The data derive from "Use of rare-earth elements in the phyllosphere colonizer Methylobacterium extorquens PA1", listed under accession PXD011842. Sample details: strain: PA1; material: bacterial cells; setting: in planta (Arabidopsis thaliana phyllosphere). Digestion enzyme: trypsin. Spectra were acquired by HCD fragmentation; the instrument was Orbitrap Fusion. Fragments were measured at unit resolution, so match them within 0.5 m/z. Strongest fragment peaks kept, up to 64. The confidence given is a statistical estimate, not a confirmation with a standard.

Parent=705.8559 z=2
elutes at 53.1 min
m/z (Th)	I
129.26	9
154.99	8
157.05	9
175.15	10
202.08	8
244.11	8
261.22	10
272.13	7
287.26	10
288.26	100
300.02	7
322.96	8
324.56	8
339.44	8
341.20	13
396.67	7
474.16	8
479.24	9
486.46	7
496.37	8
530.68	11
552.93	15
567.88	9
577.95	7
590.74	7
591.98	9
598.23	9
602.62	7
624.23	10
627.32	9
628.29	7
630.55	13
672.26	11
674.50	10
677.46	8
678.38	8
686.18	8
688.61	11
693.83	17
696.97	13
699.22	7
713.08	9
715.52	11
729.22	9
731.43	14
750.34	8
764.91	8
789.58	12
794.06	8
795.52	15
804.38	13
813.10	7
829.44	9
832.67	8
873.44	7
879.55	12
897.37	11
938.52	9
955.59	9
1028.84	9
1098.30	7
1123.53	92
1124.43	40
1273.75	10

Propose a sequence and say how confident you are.
1. FIDREAFEDLR, fairly high, 95%

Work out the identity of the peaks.
175.15	y1
288.26	y2
750.34	y6
261.22	b2
1123.53	b9
879.55	y7 or b7
696.97	parent-H2O²⁺
1124.43	b9 iso1